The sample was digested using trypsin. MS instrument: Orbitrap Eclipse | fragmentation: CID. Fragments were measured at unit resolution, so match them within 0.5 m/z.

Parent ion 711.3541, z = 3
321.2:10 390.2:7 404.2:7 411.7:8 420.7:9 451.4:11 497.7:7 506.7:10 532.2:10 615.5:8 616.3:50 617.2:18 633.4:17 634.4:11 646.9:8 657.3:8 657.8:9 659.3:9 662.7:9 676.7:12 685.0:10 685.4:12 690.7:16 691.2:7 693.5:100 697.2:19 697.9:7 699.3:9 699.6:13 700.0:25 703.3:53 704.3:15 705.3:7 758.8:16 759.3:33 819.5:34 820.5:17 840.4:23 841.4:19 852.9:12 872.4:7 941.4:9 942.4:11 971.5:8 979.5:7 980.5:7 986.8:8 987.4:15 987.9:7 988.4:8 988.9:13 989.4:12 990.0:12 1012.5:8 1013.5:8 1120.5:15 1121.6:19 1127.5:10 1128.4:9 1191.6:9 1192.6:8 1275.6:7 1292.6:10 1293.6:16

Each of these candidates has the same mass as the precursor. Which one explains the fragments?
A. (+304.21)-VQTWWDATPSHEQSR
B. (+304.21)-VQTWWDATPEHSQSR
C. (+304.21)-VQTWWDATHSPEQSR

(C)
Counting the matched b and y ions gives 17 for A, 17 for B and 20 for C.

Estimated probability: 0.99
Peak labels:
390.2,y3
616.3,y5
703.3,y6
840.4,y7
420.7,y7++
941.4,y8
1012.5,y9
506.7,y9++
1127.5,y10
657.3,y11++
404.2,b1
532.2,b2
633.4,b3
819.5,b4
1120.5,b6
1191.6,b7
1292.6,b8
646.9,b8++
759.3,b10++
872.4,b12++
979.5,b14++
497.7,y9-H2O++
615.5,b3-H2O
1275.6,b8-NH3
617.2,y5 iso1
704.3,y6 iso1
820.5,b4 iso1
1128.4,y10 iso1
1192.6,b7 iso1